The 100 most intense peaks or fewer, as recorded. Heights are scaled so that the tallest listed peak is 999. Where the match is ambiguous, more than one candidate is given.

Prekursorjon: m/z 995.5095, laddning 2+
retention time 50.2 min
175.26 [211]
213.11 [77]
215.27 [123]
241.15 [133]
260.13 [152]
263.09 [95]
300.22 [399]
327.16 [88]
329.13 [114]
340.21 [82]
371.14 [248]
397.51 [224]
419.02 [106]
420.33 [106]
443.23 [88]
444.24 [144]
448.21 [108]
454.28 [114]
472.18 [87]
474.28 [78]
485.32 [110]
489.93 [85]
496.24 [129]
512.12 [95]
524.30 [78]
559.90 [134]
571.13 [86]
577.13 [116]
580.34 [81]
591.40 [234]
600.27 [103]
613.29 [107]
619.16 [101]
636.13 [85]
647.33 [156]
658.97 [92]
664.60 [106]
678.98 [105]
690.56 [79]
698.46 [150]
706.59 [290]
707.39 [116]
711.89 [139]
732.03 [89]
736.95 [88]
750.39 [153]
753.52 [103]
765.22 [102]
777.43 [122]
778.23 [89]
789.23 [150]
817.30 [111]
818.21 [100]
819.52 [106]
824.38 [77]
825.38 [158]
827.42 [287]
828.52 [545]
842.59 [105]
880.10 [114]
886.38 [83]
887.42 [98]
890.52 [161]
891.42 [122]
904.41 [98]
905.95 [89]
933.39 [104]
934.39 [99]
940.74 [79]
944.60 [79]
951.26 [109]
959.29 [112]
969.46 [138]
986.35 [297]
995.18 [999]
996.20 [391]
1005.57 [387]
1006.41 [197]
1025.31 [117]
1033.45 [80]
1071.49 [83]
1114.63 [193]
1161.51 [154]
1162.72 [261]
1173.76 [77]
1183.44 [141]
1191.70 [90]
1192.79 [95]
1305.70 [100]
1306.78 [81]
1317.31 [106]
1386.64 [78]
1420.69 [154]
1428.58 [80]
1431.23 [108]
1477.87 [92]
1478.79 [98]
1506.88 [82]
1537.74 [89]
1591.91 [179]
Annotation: b3 300.22, y9 1005.57, precursor-18^2 986.35, y6 706.59, y5 591.40, y9 13C 1006.41, y15 1591.91, y8 890.52, y13 1420.69, y2 260.13, y4 444.24, b5-17 496.24, a5 485.32, y7 819.52, y12 1305.70, y14 13C 1478.79, y14 1477.87, y11 1191.70, b9 886.38, y12 13C 1306.78
Sequence: LADVNGDNSVDAIDFALIK (prob. 0.99)
Modifications: none
Elemental formula: C87H140N22O31
Calculated monoisotopic mass: 1989.0055 Da
Precursor error: -0.5 ppm
Matched intensity: 24%
Bond coverage: 14 of 18
Protein: cellulase (Ccel_0649, B8I7A6)
Residues: 502-520
Organism: Ruminiclostridium cellulolyticum
Precursor neutral mass: 1989.004 Da
Stretches of unproven order: L1-D3, A16-L17, I18-K19

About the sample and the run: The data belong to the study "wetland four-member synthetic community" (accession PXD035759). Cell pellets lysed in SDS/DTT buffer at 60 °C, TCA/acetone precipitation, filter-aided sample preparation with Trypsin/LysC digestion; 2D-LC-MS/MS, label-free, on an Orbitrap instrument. Sample details: organism: Ruminiclostridium cellulolyticum + Desulfovibrio vulgaris + Methanospirillum hungatei + Methanosaeta concilii; strain: H10 + Hildenborough + JF-1 + GP6; material: cells (quad-culture cell pellet); medium: modified VM medium with 10 g/L cellulose. Peptides were generated by digestion with trypsin. The instrument in this experiment was LTQ Orbitrap Elite; ions were fragmented by HCD. Low-resolution MS/MS; allow 0.5 m/z on fragment masses.